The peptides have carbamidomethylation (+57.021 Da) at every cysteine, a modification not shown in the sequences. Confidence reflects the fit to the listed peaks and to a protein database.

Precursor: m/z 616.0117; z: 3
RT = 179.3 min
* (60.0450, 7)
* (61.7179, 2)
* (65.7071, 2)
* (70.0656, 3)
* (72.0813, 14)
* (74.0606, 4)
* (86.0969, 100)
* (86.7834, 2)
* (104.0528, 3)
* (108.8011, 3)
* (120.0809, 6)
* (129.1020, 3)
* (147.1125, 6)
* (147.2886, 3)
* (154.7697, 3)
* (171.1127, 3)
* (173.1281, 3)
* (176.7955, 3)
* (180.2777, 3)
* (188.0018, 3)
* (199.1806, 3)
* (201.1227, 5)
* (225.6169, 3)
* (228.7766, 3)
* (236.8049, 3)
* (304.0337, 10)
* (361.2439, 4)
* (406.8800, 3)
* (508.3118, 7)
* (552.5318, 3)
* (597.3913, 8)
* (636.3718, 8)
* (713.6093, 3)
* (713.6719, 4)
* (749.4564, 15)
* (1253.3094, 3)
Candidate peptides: {"TPIELDLDSILQFTIK": 0.90}
Modified residues: none
Chemical formula: C85H140N18O27
Intensity explained: 67%
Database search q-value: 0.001
Protein: Inositol-1-monophosphatase (CNAG_01823, T2BNH7)
Protein positions: 2-17
Protein's organism: Cryptococcus neoformans
Fragment ions:
y1 147.1125
y1++ 74.0606
y3 361.2439
y4 508.3118
y5 636.3718
y6 749.4564
y1-H2O 129.1020
a2 171.1127
SI-CO internal 173.1281
SI internal 201.1227
immonium S 60.0450
immonium P 70.0656
immonium L/I 86.0969
immonium F 120.0809

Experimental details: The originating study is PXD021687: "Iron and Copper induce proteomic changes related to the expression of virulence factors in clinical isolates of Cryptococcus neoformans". Source species: Cryptococcus neoformans VNI. Sample conditions: strain: clinical isolate 2807 (VNI); material: cytoplasmic protein extract of yeast cells; medium: minimal medium. Digestion of the proteins employed trypsin. Data were collected on Q Exactive HF.